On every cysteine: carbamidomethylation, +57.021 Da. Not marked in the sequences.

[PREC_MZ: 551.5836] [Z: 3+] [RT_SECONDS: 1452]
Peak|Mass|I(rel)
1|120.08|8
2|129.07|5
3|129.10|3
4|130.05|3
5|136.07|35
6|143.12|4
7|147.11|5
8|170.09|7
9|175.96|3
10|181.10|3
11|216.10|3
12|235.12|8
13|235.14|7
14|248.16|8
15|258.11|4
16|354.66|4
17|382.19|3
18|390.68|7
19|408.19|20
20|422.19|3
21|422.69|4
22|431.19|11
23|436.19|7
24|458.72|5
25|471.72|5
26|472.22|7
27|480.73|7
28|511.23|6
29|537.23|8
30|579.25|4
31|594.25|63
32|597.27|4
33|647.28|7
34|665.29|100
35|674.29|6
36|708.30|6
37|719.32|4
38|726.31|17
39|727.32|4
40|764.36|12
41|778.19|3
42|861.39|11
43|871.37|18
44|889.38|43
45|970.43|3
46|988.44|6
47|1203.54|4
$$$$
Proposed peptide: GGTPHFEYVAGECTK
Probability correct: 0.99
Formula: C72H105N19O24S
Share of listed intensity explained: 80%
Cleavages seen: 10 of 14
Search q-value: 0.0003
Neutral mass: 1651.729 Da
Fragment assignments:
120.08: Imm-F
129.07: internal-AG
129.10: y1-H2O
136.07: Imm-Y
147.11: y1
216.10: b3
235.12: internal-PH
248.16: y2
258.11: internal-AGE
354.66: b7-H2O++
408.19: y3
436.19: b8-H2O++
511.23: internal-PHFE
537.23: y4
594.25: y5
597.27: b6
647.28: y6-H2O
665.29: y6
674.29: internal-PHFEY
708.30: b7-H2O
719.32: y12++
726.31: b7
764.36: y7
871.37: b8-H2O
889.38: b8
970.43: b9-H2O
988.44: b9

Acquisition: The digest was prepared with trypsin. Tandem mass spectra were obtained on Orbitrap Exploris 480 by means of HCD fragmentation.